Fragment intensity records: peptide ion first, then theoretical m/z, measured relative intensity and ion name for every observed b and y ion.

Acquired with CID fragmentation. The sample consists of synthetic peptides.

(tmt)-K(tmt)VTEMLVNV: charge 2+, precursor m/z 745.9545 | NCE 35
• 232.129 — 1 [y2]
• 444.282 — 1 [y4]
• 458.797 — 8 [b4^2+]
• 524.317 — 16 [b5^2+]
• 580.859 — 51 [b6^2+]
• 587.428 — 2 [b1]
• 630.393 — 96 [b7^2+]
• 686.497 — 8 [b2]
• 687.415 — 100 [b8^2+]
• 916.587 — 3 [b4]
• 1047.627 — 3 [b5]
• 1160.711 — 7 [b6]
• 1259.780 — 7 [b7]

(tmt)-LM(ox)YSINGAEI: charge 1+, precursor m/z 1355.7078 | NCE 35
• 490.290 — 4 [b2]
• 503.246 — 1 [y5]
• 653.353 — 10 [b3]
• 740.385 — 18 [b4]
• 853.469 — 30 [b5]
• 866.425 — 3 [y8]
• 967.512 — 26 [b6]
• 1013.461 — 4 [y9]
• 1024.533 — 17 [b7]
• 1095.571 — 61 [b8]
• 1224.613 — 100 [b9]

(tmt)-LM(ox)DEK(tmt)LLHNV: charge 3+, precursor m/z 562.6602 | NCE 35
• 232.129 — 3 [y2]
• 369.188 — 8 [y3]
• 476.811 — 7 [y6^2+]
• 482.272 — 2 [y4]
• 541.332 — 100 [y7^2+]
• 546.312 — 8 [b5^2+]
• 595.356 — 1 [y5]
• 602.854 — 16 [b6^2+]
• 605.317 — 7 [b3]
• 659.396 — 59 [b7^2+]
• 727.926 — 23 [b8^2+]
• 734.359 — 1 [b4]

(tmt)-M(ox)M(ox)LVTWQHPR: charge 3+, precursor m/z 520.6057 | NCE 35
• 175.119 — 10 [y1]
• 205.119 — 3 [y3^2+]
• 269.148 — 2 [y4^2+]
• 272.172 — 39 [y2]
• 362.188 — 14 [y5^2+]
• 377.206 — 26 [b1]
• 409.231 — 50 [y3]
• 412.712 — 45 [y6^2+]
• 462.246 — 9 [y7^2+]
• 524.241 — 23 [b2]
• 537.289 — 51 [y4]
• 592.306 — 7 [y9^2+]
• 637.325 — 54 [b3]
• 644.823 — 47 [b8^2+]
• 693.349 — 8 [b9^2+]
• 723.369 — 44 [y5]
• 736.393 — 42 [b4]
• 824.416 — 100 [y6]
• 837.441 — 27 [b5]
• 923.485 — 7 [y7]
• 1023.521 — 3 [b6]
• 1151.579 — 8 [b7]

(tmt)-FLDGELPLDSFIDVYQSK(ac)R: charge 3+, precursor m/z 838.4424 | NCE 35
• 345.224 — 10 [y2]
• 377.239 — 7 [b1]
• 432.257 — 30 [y3]
• 490.323 — 3 [b2]
• 560.315 — 21 [y4]
• 700.346 — 9 [y11^2+]
• 723.378 — 100 [y5]
• 822.447 — 6 [y6]
• 904.498 — 73 [b6]
• 937.474 — 43 [y7]
• 1050.558 — 19 [y8]
• 1229.661 — 6 [b9]
• 1691.873 — 5 [b13]
• 1790.941 — 3 [b14]

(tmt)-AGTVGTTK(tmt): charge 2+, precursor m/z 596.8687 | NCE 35
• 301.207 — 23 [b1]
• 358.229 — 16 [b2]
• 367.734 — 2 [y5^2+]
• 376.276 — 100 [y1]
• 459.276 — 58 [b3]
• 477.323 — 28 [y2]
• 558.345 — 43 [b4]
• 578.371 — 76 [y3]
• 615.366 — 18 [b5]
• 635.393 — 88 [y4]
• 716.414 — 19 [b6]
• 734.461 — 41 [y5]
• 817.462 — 31 [b7]
• 835.509 — 30 [y6]
• 892.530 — 40 [y7]

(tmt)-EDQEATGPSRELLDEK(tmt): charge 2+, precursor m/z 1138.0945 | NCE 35
• 359.213 — 2 [b1]
• 376.276 — 9 [y1]
• 474.240 — 21 [b2]
• 505.318 — 64 [y2]
• 602.298 — 6 [b3]
• 620.345 — 9 [y3]
• 650.820 — 1 [b10^2+]
• 686.885 — 1 [y10^2+]
• 731.341 — 16 [b4]
• 733.429 — 3 [y4]
• 772.928 — 10 [y12^2+]
• 802.378 — 8 [b5]
• 828.426 — 8 [b13^2+]
• 837.449 — 7 [y13^2+]
• 846.513 — 11 [y5]
• 885.939 — 50 [b14^2+]
• 901.478 — 87 [y14^2+]
• 903.426 — 8 [b6]
• 950.460 — 14 [b15^2+]
• 958.992 — 30 [y15^2+]
• 960.447 — 8 [b7]
• 975.556 — 4 [y6]
• 1057.500 — 3 [b8]
• 1218.689 — 1 [y8]
• 1300.633 — 6 [b10]
• 1315.742 — 6 [y9]
• 1372.763 — 9 [y10]
• 1429.676 — 7 [b11]
• 1473.811 — 8 [y11]
• 1542.760 — 5 [b12]
• 1544.848 — 16 [y12]
• 1655.844 — 13 [b13]
• 1673.891 — 4 [y13]
• 1770.871 — 100 [b14]
• 1801.949 — 12 [y14]
• 1899.913 — 15 [b15]
• 1916.976 — 4 [y15]

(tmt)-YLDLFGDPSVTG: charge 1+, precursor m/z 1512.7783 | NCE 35
• 506.318 — 6 [b2]
• 621.345 — 57 [b3]
• 734.429 — 23 [b4]
• 881.497 — 31 [b5]
• 892.441 — 2 [y9]
• 938.518 — 14 [b6]
• 1053.545 — 100 [b7]
• 1150.598 — 2 [b8]
• 1237.630 — 10 [b9]
• 1336.699 — 29 [b10]
• 1437.746 — 15 [b11]

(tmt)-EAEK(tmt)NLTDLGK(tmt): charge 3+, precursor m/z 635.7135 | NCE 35
• 331.208 — 2 [y4^2+]
• 359.213 — 5 [b1]
• 376.276 — 4 [y1]
• 430.250 — 2 [b2]
• 433.297 — 12 [y2]
• 458.779 — 4 [b4^2+]
• 515.800 — 18 [b5^2+]
• 546.381 — 44 [y3]
• 559.292 — 8 [b3]
• 572.342 — 19 [b6^2+]
• 622.866 — 7 [b7^2+]
• 661.408 — 10 [y4]
• 673.924 — 12 [y8^2+]
• 680.380 — 100 [b8^2+]
• 736.922 — 10 [b9^2+]
• 738.445 — 5 [y9^2+]
• 762.456 — 15 [y5]
• 765.432 — 5 [b10^2+]
• 773.964 — 17 [y10^2+]
• 875.540 — 70 [y6]
• 989.583 — 3 [y7]
• 1359.752 — 1 [b8]

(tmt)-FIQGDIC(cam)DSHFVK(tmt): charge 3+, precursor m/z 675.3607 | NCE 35
• 376.276 — 40 [y1]
• 377.239 — 10 [b1]
• 380.239 — 14 [y4^2+]
• 423.755 — 18 [y5^2+]
• 475.344 — 81 [y2]
• 481.269 — 3 [y6^2+]
• 490.323 — 9 [b2]
• 561.284 — 11 [y7^2+]
• 617.826 — 50 [y8^2+]
• 618.381 — 25 [b3]
• 622.413 — 100 [y3]
• 701.835 — 32 [b10^2+]
• 703.850 — 5 [y10^2+]
• 759.471 — 18 [y4]
• 767.880 — 4 [y11^2+]
• 775.369 — 33 [b11^2+]
• 790.430 — 65 [b5]
• 824.422 — 29 [y12^2+]
• 846.503 — 7 [y5]
• 903.514 — 22 [b6]
• 961.530 — 6 [y6]
• 1063.544 — 7 [b7]
• 1121.561 — 4 [y7]
• 1178.571 — 31 [b8]
• 1265.603 — 25 [b9]

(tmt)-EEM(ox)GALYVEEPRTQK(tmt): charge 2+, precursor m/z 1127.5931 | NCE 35
• 858.536 — 100 [y5]
• 948.490 — 11 [y14^2+]
• 987.578 — 22 [y6]
• 1039.497 — 11 [b7]
• 1215.689 — 11 [y8]
• 1267.608 — 22 [b9]
• 1378.753 — 22 [y9]
• 1396.650 — 44 [b10]

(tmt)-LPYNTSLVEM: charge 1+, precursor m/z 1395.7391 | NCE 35
• 603.370 — 5 [b3]
• 717.413 — 11 [b4]
• 818.461 — 15 [b5]
• 905.493 — 28 [b6]
• 1018.577 — 63 [b7]
• 1053.492 — 23 [y9]
• 1117.646 — 100 [b8]
• 1246.688 — 82 [b9]

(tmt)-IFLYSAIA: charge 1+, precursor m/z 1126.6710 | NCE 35
• 343.254 — 3 [b1]
• 490.323 — 12 [b2]
• 603.407 — 21 [b3]
• 766.470 — 32 [b4]
• 784.424 — 1 [y7]
• 853.502 — 31 [b5]
• 924.539 — 72 [b6]
• 1037.623 — 100 [b7]

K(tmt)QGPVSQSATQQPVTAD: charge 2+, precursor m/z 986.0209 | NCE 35
• 486.324 — 11 [b2]
• 502.251 — 48 [y5]
• 543.345 — 3 [b3]
• 556.817 — 2 [b9^2+]
• 607.341 — 1 [b10^2+]
• 630.309 — 18 [y6]
• 671.370 — 4 [b11^2+]
• 735.399 — 33 [b12^2+]
• 739.466 — 19 [b5]
• 758.368 — 5 [y7]
• 783.925 — 3 [b13^2+]
• 826.498 — 7 [b6]
• 833.460 — 54 [b14^2+]
• 859.416 — 6 [y8]
• 883.984 — 28 [b15^2+]
• 919.502 — 64 [b16^2+]
• 930.453 — 5 [y9]
• 954.557 — 35 [b7]
• 1017.485 — 5 [y10]
• 1041.589 — 7 [b8]
• 1112.626 — 17 [b9]
• 1145.543 — 3 [y11]
• 1213.674 — 16 [b10]
• 1232.575 — 5 [y12]
• 1341.732 — 31 [b11]
• 1469.791 — 100 [b12]
• 1485.718 — 5 [y15]